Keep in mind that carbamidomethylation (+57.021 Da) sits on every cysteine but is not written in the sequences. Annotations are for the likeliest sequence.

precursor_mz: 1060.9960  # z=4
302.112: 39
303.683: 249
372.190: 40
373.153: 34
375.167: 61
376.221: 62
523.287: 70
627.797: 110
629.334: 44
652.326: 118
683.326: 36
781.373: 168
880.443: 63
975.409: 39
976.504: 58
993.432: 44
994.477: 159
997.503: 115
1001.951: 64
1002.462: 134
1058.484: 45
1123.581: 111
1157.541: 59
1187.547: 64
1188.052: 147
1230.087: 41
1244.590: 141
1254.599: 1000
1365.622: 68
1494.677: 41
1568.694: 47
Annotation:
y11: 1254.599
y7: 781.373
y9: 994.477
b22(2+) isotope: 1188.052
y6: 652.326
b10: 1123.581
y11(2+): 627.797
y5: 523.287
b37(3+): 1365.622
b18(2+): 1001.951
b22(2+): 1187.547
y8: 880.443
y4: 376.221
int(PYN): 375.167
y10: 1157.541
b9: 976.504
y14: 1568.694
b19(2+): 1058.484
b18-NH3(2+): 993.432
b6: 629.334
int(WD): 302.112
y12-NH3(2+): 683.326
Proposed peptide: TRAGKDYLAFTFQDDSGEISGNLWDAQPYNVEEFTAGK (0.90)
Formula: C189H274N48O64
Monoisotopic mass: 4239.9661 Da
Precursor mass error: -2.7 ppm
Share of listed intensity explained: 76%
Backbone bonds with an ion: 16 of 37
From protein: 3'-5' exoribonuclease YhaM family protein (IGS65_006085, A0AAX1K0H1)
Residues: 26-63
Species: Streptococcus mutans

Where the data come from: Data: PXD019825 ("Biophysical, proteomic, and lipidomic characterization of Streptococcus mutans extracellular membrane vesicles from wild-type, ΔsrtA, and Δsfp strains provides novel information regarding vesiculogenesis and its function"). This one is from Streptococcus mutans serotype C. Sample details: material: cytoplasmic membrane; medium: Terleckyj defined medium; genotype: wild type. Cleavage enzyme: trypsin. The peptides were measured on Q Exactive HF.